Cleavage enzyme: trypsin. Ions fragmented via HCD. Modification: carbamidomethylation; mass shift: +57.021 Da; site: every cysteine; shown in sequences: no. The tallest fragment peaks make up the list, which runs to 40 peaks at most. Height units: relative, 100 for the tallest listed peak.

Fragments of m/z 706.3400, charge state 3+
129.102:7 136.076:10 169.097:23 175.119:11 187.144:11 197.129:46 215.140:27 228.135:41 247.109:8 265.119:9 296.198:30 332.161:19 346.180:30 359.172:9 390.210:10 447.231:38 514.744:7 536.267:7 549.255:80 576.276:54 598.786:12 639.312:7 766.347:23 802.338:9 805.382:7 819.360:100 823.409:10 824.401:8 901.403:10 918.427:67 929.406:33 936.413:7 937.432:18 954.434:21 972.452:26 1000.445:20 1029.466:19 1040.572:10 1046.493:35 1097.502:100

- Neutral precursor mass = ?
  Neutral mass = 3 × (m/z − 1.00728) = 2115.998 Da.

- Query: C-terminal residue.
  R = arginine.

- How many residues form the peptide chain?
  18 residues long.

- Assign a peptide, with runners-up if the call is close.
  YTVQFTTMVQVNEETGNR [very high]

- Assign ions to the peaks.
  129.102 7 unassigned
136.076 10 Y immonium
169.097 23 unassigned
175.119 11 y1+
187.144 11 unassigned
197.129 46 unassigned
215.140 27 unassigned
228.135 41 int VQ
247.109 8 b2-H2O+
265.119 9 b2+
296.198 30 unassigned
332.161 19 unassigned
346.180 30 y3+
359.172 9 unassigned
390.210 10 unassigned
447.231 38 y4+
514.744 7 y9-H2O++
536.267 7 unassigned
549.255 80 unassigned
576.276 54 y5+
598.786 12 unassigned
639.312 7 b5+
766.347 23 unassigned
802.338 9 y7-NH3+
805.382 7 unassigned
819.360 100 y7+
823.409 10 b7-H2O+
824.401 8 unassigned
901.403 10 y8-NH3+
918.427 67 y8+
929.406 33 unassigned
936.413 7 unassigned
937.432 18 unassigned
954.434 21 b8-H2O+
972.452 26 b8+
1000.445 20 unassigned
1029.466 19 y9-NH3+
1040.572 10 unassigned
1046.493 35 y9+
1097.502 100 unassigned

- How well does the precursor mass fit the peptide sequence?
  With a calculated m/z of 706.3371, the error comes to +4.1 ppm.

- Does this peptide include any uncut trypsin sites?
  It has none.

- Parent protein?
  E3 ubiquitin-protein ligase HUWE1 (HUWE1, Q7Z6Z7), residues 1658 to 1675.